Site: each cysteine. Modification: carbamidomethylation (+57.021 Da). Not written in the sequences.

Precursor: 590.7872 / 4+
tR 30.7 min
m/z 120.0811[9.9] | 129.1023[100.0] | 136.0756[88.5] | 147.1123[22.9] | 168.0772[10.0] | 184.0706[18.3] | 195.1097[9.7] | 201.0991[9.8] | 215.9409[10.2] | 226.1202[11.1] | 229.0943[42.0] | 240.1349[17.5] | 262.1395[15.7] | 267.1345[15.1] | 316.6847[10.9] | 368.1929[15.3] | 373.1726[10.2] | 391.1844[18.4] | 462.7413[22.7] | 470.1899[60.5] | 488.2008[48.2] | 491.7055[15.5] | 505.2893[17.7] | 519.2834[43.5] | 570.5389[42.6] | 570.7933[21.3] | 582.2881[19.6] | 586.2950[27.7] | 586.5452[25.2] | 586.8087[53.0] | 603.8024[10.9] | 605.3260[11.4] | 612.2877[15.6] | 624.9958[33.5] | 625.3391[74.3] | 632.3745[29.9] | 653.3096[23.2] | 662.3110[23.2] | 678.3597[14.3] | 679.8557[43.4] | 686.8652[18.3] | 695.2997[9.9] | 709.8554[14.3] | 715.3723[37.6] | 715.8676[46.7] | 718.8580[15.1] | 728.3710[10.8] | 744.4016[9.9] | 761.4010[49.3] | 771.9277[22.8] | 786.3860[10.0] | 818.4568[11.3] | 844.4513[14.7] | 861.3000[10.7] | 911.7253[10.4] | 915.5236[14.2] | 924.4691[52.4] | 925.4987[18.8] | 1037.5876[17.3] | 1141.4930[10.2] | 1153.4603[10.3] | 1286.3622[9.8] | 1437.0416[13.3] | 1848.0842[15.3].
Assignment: EDKDPQKM[Oxidation]YATIYELKEDK (almost certain)
Modifications: oxidation on M8 | Formula: C103H162N24O37S | Theoretical neutral mass: 2359.1253 Da | Precursor error: -2.4 ppm | Cleavages seen: 12 of 18 | Species: Homo sapiens | Observed mass: 2359.120 Da
Peak identities: 129.1023: y1-H2O, 136.0756: imm(Y), 147.1123: y1, 262.1395: y2, 316.6847: y5²⁺, 373.1726: b3, 391.1844: y3, 462.7413: y7²⁺, 470.1899: b4-H2O, 488.2008: b4, 519.2834: y4, 586.2950: prec-H2O⁴⁺, 586.5452: prec-H2O⁴⁺+i, 605.3260: y10²⁺, 624.9958: y15³⁺, 662.3110: b11²⁺, 686.8652: y11²⁺, 695.2997: b6-H2O, 761.4010: y6, 924.4691: y7

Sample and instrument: The sample derives from Homo sapiens. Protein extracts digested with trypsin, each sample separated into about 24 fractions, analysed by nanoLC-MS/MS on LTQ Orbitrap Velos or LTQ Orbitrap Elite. The proteins had been digested by trypsin. Note that fragmentation was by HCD.